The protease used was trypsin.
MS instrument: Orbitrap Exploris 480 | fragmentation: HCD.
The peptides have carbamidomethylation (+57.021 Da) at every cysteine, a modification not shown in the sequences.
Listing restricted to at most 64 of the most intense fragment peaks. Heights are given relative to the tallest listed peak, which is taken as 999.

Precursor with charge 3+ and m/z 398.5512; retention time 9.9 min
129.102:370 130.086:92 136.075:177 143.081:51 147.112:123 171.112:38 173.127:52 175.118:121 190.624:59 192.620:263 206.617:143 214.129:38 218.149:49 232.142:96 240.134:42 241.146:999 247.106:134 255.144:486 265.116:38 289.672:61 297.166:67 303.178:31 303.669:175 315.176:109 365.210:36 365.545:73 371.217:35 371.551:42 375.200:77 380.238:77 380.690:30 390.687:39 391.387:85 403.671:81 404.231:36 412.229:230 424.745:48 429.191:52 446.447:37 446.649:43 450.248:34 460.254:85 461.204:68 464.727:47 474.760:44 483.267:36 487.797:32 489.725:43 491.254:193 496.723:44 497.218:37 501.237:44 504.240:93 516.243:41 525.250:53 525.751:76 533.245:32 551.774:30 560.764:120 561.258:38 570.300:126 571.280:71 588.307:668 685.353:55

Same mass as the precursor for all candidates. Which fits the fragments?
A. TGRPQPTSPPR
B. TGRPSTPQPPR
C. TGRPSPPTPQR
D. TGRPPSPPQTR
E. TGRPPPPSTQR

E fits best. Series b and y, matched ions: 4 for A, 4 for B, 5 for C, 7 for D and 11 for E.

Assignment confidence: secure
Explained peaks: 175.118 is y1; 206.617 is b4++; 255.144 is b5++; 297.166 is b3-H2O; 303.178 is y2; 303.669 is b6++; 315.176 is b3; 404.231 is y3; 412.229 is b4; 491.254 is y4; 570.300 is y5-H2O; 571.280 is y5-NH3; 588.307 is y5; 685.353 is y6